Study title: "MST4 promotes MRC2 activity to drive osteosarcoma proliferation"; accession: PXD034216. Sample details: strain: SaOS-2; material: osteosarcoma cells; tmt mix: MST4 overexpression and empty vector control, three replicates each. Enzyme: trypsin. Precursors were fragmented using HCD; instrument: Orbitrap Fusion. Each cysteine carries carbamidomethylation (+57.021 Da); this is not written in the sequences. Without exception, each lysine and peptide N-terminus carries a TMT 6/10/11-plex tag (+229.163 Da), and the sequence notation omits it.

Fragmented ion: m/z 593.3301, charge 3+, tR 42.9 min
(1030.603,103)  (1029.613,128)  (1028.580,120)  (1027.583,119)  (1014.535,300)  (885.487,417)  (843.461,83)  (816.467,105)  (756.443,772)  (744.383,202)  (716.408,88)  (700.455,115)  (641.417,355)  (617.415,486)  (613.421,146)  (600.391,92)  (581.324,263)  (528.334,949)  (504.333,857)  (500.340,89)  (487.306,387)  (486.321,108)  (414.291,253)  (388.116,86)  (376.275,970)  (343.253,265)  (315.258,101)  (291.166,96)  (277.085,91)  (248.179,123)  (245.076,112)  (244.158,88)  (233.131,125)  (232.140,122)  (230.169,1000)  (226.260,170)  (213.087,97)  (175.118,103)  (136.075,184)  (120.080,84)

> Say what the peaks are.
376.275: y1+
504.333: y2+
617.415: y3+
343.253: b1+
414.291: b2+
528.334: b3+
641.417: b4+
756.443: b5+
885.487: b6+
1014.535: b7+
486.321: y2-H2O+
487.306: y2-NH3+
244.158: y2-NH3++
600.391: y3-NH3+
700.455: y4-CH4SO+
315.258: a1+
500.340: a3+
613.421: a4+
245.076: internal DE
277.085: internal EM[+15.9949]
230.169: whole tag

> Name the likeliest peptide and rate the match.
LANIDEEM[+15.9949]LQK
Probability: 0.99
Other candidates: none close